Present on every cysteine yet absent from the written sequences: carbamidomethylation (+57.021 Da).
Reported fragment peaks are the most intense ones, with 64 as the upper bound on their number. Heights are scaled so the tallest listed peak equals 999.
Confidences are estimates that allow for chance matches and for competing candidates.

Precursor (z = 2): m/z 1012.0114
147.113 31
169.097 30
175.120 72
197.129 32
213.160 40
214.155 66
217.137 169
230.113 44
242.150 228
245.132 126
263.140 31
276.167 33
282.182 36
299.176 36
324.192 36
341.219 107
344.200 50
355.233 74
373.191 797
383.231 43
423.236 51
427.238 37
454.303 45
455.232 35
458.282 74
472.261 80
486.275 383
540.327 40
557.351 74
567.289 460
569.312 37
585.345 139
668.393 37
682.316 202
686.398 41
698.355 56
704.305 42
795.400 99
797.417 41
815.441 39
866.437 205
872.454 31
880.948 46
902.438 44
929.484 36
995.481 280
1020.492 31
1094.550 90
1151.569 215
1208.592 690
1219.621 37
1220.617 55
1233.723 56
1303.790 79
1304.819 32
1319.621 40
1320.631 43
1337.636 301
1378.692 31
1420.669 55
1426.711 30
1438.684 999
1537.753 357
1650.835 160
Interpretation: MLQLVTEGGVEAIDGSFTR
Match probability: 0.99
Mods: none
Formula: C87H143N23O30S
Calculated monoisotopic mass: 2022.0092 Da
Precursor error: -0.5 ppm
Bonds covered: 16 of 18
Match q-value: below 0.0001
Source protein: 5-oxoprolinase subunit A (pxpA, Q7MZI3)
Precursor neutral mass: 2022.008 Da
Order taken from the database: M1-L2, G15-S16
What each peak is: 175.120 y1 | 213.160 internal LV | 214.155 internal LQ-CO | 217.137 a2 | 242.150 internal LQ | 245.132 b2 | 276.167 y2 | 341.219 internal QLV | 355.233 internal LQL | 373.191 b3 | 423.236 y3 | 454.303 internal LQLV | 458.282 a4 | 486.275 b4 | 557.351 a5 | 567.289 y5 | 585.345 b5 | 682.316 y6 | 686.398 b6 | 795.400 y7 | 797.417 b7-H2O | 815.441 b7 | 866.437 y8 | 872.454 b8 | 880.948 y17-H2O++ | 929.484 b9 | 995.481 y9 | 1094.550 y10 | 1151.569 y11 | 1208.592 y12 | 1319.621 y13-H2O | 1320.631 y13-H2O isotope | 1337.636 y13 | 1420.669 y14-H2O | 1438.684 y14 | 1537.753 y15 | 1650.835 y16

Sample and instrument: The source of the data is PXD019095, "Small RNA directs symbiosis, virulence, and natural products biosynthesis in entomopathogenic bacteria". This sample is of Photorhabdus laumondii origin. The study examines how the Hfq-dependent small RNA ArcZ controls specialized metabolite production in entomopathogenic bacteria by base-pairing with the mRNA of the repressor HexA. Label-free proteomics of bacterial cell pellets was used alongside transcriptomics to describe the regulon. Protease for the digest: trypsin. Analysis was carried out on Q Exactive.